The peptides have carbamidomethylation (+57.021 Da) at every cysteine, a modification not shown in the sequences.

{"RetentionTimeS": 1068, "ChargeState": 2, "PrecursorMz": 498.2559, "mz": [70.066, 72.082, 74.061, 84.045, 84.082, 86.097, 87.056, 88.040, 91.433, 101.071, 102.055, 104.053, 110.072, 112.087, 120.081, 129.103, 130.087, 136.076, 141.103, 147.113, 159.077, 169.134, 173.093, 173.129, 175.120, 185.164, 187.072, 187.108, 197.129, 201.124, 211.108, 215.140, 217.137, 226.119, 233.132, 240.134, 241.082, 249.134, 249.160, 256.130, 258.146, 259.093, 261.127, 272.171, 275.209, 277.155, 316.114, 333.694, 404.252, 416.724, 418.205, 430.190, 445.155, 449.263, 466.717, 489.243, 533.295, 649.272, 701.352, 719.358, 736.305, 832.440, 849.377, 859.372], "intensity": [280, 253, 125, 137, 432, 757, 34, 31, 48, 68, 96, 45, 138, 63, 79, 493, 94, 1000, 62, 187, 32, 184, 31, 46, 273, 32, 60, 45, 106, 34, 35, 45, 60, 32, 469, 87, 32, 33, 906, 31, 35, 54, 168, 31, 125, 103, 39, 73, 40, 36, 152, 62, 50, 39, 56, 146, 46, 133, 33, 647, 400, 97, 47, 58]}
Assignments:
147.11 y1
275.21 y2
404.25 y3
533.30 y4
719.36 y6
832.44 y7
416.72 y7^2
277.16 b2
129.10 y1-18
130.09 y1-17
258.15 y4-18^2
701.35 y6-18
249.16 a2
159.08 internal-GE-28
187.07 internal-GE
241.08 internal-EE-18
259.09 internal-EE
316.11 internal-GEE
445.16 internal-GEEE
84.05 immonium E-18
84.08 immonium K-17
86.10 immonium L/I
102.06 immonium E
136.08 immonium Y
Likeliest peptide: YIGEEEKK, confident
Modified residues: none | Formula: C44H70N10O16 | Monoisotopic mass: 994.4971 Da | Intensity explained: 57% | Bond coverage: 6 of 7 | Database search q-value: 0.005 | Protein match: Phosphatidylinositol 5-phosphate 4-kinase type-2 gamma (Pip4k2c, Q91XU3) | Protein's organism: Mus musculus | Observed mass: 994.497 Da | Peptide ends: one end was not made by the enzyme | Residues the ladder does not order: G3-E4

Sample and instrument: Origin (species): Mus musculus. Recorded for this sample: strain: B16F10; material: cells; genotype: stable expression of TurboID-MFN2; extract: streptavidin pull-down of biotinylated proteins. For digestion, trypsin was used. Mass spectrometer: Q Exactive. Fragmentation method: HCD.